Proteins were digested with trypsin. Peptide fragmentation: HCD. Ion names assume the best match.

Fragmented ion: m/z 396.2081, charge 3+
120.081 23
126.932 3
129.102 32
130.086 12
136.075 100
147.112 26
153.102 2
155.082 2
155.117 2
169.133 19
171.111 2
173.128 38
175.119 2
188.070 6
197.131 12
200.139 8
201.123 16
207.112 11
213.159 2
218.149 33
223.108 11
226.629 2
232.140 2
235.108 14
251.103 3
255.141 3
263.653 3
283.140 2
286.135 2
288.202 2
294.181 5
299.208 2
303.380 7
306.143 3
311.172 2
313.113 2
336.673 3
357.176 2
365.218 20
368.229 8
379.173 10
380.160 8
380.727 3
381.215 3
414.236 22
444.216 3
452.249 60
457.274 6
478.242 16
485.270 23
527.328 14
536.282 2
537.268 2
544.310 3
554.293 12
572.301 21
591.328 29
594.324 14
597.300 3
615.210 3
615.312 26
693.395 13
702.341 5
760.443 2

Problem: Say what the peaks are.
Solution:
mz,ion
120.081,Imm-F
129.102,y1-H2O
130.086,y1-NH3
136.075,Imm-Y
147.112,y1
171.111,int(LG)
200.139,y2-H2O
201.123,y2-NH3
207.112,int(SF-CO)
218.149,y2
223.108,int(SY-CO)
226.629,y4^2+
235.108,int(SF)
251.103,int(SY)
299.208,b3
306.143,int(SFA)
357.176,int(LGDA)
365.218,y3
414.236,b4
452.249,y4
457.274,a5
485.270,b5
544.310,a6
554.293,b6-H2O
572.301,b6
597.300,y5-H2O
615.312,y5
702.341,y6

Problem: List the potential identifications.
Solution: KLGDASYSFAK 0.99
Looks chimeric with: PVNVSFK [z=2] - y2 294.181, b3 311.172, y3 381.215, y5 594.324, y6 693.395